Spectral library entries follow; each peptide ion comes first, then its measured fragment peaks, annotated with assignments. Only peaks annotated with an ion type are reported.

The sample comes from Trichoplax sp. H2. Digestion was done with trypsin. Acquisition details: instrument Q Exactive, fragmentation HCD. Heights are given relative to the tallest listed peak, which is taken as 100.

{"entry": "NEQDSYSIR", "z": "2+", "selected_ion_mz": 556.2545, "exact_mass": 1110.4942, "peaks": [[84.045,32,"E-H2O immonium"],[86.097,100,"L/I immonium"],[87.056,30,"a1"],[88.040,49,"D immonium"],[101.071,30,"Q immonium"],[102.055,56,"E immonium"],[112.087,5,"R-NH3 immonium"],[136.076,19,"Y immonium"],[157.108,16,"y1-H2O"],[158.091,6,"y1-NH3"],[175.119,39,"y1"],[216.097,26,"a2"],[226.082,24,"b2-H2O"],[244.093,19,"b2"],[270.192,21,"y2-H2O"],[288.202,5,"y2"],[375.234,22,"y3"],[538.299,8,"y4"],[625.327,15,"y5"],[740.353,27,"y6"],[868.408,18,"y7"]]}
P(correct): 99%

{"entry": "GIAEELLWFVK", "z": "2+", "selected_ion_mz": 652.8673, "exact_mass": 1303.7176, "peaks": [[102.055,6,"E immonium"],[120.080,12,"F immonium"],[129.102,11,"y1-H2O"],[130.086,11,"y1-NH3"],[143.117,100,"a2"],[147.112,20,"y1"],[157.133,6,"internal IA-CO"],[159.090,7,"W immonium"],[171.112,42,"b2"],[173.092,15,"internal AE-CO"],[185.128,2,"internal IA"],[201.086,27,"internal AE"],[215.138,2,"internal EL-CO"],[242.149,18,"b3"],[243.132,2,"internal EL"],[246.181,11,"y2"],[259.091,2,"internal EE"],[300.168,2,"internal LW"],[306.160,2,"internal WF-CO"],[330.127,7,"internal AEE"],[334.154,5,"internal WF"],[343.198,2,"a4"],[356.218,2,"internal ELL"],[371.190,4,"b4"],[372.177,2,"internal EEL"],[393.248,22,"y3"],[433.221,1,"internal WFV"],[443.211,5,"internal IAEE"],[579.327,20,"y4"],[692.413,11,"y5"],[805.495,11,"y6"],[916.535,2,"y7-H2O"],[934.535,16,"y7"],[1045.565,2,"y8-H2O"],[1063.580,7,"y8"],[1134.615,13,"y9"]]}
P(correct): 99%

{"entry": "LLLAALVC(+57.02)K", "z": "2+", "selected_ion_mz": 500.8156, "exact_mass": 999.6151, "peaks": [[72.081,22,"V immonium"],[84.081,6,"K-NH3 immonium"],[86.097,100,"L/I immonium"],[129.102,9,"y1-H2O"],[130.086,1,"y1-NH3"],[147.113,6,"y1"],[157.133,3,"internal LA-CO"],[185.128,5,"internal LA"],[199.180,26,"a2"],[227.175,15,"b2"],[256.165,1,"internal LAA"],[307.143,5,"y2"],[340.258,1,"b3"],[406.211,1,"y3"],[590.333,2,"y5"],[661.366,5,"y6"],[774.457,5,"y7"]]}
P(correct): 99%